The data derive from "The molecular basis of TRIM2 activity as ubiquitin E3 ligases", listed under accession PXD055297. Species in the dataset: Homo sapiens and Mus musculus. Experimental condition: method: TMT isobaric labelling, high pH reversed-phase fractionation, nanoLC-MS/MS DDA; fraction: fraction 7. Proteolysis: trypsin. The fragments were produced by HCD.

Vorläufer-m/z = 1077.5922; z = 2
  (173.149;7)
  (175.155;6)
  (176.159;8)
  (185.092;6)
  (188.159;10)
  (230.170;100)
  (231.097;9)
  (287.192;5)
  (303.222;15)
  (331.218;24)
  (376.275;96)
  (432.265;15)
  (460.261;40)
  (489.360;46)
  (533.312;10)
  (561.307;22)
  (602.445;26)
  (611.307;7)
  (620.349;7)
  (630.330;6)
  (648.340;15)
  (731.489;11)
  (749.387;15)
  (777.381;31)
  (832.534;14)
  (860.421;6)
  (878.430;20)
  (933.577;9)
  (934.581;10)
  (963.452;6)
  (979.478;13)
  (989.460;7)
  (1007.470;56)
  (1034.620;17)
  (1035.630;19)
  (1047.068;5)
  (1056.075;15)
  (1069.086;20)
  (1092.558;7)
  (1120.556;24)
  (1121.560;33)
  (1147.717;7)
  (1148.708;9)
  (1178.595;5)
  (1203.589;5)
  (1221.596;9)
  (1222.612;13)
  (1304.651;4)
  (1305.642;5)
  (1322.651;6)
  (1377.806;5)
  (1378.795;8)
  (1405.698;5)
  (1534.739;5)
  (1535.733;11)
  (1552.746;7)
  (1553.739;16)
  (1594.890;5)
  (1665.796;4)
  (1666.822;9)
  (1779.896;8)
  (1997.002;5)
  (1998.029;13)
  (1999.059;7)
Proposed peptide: (+229.16)-TETSETEITTTEIIK(+229.16)
Confidence: confident
Other contenders: none found
Modifications: a TMT 6/10/11-plex tag on the N-terminus and a TMT 6/10/11-plex tag on K15
Formula: C87[13C]8H162N18[15N]2O35
Mass error: -1.0 ppm
Explained intensity: 80%
Neutral mass: 2153.170 Da
Order not shown by the fragments: none
Interpreted peaks:
mz,ion
230.170,cleaved tag
376.275,y1
1007.470,b7
489.360,y2
460.261,b2
1121.560,b8 isotope
777.381,b5
602.445,y3
1120.556,b8
331.218,b1
561.307,b3
1069.086,prec-NH3++
878.430,b6
1035.630,y7 isotope
1034.620,y7
749.387,a5
648.340,b4
432.265,a2
303.222,a1
832.534,y5
979.478,a7
731.489,y4
934.581,y6 isotope
533.312,a3
1221.596,b9
231.097,internal ET
933.577,y6
620.349,a4
1147.717,y8
1552.746,b12
1092.558,a8
989.460,b7-H2O
860.421,b6-H2O
630.330,b4-H2O
1322.651,b10
1377.806,y10
1534.739,b12-H2O
1405.698,b11-H2O
1203.589,b9-H2O
1304.651,b10-H2O